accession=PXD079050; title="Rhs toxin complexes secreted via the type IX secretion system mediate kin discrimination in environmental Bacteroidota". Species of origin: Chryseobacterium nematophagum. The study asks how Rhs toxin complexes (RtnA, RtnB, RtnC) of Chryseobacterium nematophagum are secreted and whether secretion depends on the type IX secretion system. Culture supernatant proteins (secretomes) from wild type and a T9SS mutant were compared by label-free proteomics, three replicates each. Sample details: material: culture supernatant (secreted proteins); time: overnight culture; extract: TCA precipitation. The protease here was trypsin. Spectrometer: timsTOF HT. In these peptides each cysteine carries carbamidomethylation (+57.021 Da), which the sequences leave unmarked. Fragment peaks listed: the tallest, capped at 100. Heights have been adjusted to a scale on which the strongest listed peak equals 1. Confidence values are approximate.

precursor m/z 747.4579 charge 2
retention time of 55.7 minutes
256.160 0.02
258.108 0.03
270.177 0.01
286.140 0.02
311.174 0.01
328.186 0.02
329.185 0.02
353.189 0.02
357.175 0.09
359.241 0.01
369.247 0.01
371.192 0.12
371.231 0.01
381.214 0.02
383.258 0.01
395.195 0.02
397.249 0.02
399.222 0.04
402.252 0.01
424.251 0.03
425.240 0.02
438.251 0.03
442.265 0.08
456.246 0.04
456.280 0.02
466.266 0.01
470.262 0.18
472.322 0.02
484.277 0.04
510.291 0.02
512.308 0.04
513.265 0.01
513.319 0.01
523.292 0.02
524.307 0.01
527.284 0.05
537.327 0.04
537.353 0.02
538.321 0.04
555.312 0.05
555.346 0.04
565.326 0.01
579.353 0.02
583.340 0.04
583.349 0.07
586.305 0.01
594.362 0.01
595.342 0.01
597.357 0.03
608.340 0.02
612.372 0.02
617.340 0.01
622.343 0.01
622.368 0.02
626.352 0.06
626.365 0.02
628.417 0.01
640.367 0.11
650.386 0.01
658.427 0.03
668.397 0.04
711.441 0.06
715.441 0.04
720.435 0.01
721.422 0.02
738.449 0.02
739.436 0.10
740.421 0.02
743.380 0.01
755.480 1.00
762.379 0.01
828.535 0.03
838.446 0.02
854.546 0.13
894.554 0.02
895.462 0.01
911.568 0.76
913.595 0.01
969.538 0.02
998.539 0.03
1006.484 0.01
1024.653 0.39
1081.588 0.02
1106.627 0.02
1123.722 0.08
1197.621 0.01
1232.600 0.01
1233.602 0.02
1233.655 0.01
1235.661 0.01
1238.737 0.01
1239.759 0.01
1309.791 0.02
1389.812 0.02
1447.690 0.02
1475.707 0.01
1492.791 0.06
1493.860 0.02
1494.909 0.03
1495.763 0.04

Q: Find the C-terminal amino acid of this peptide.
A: R = arginine.

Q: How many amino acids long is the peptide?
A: Peptide length = 15 residues.

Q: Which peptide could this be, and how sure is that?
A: LAADVLGVPSVIIAR
Confidence: confident

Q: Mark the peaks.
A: 359.241 (y(3)), 472.322 (y(4)), 658.427 (y(6)), 755.480 (y(7)), 854.546 (y(8)), 911.568 (y(9)), 1024.653 (y(10)), 1123.722 (y(11)), 1309.791 (y(13)), 371.192 (b(4)), 470.262 (b(5)), 583.349 (b(6)), 640.367 (b(7)), 739.436 (b(8)), 721.422 (b(8)-H2O), 442.265 (a(5)), 612.372 (a(7)), 711.441 (a(8)), 738.449 (prec-H2O^2+), 258.108 (AAD internal), 286.140 (ADV internal), 328.186 (DVL internal), 357.175 (AADV internal), 399.222 (ADVL internal)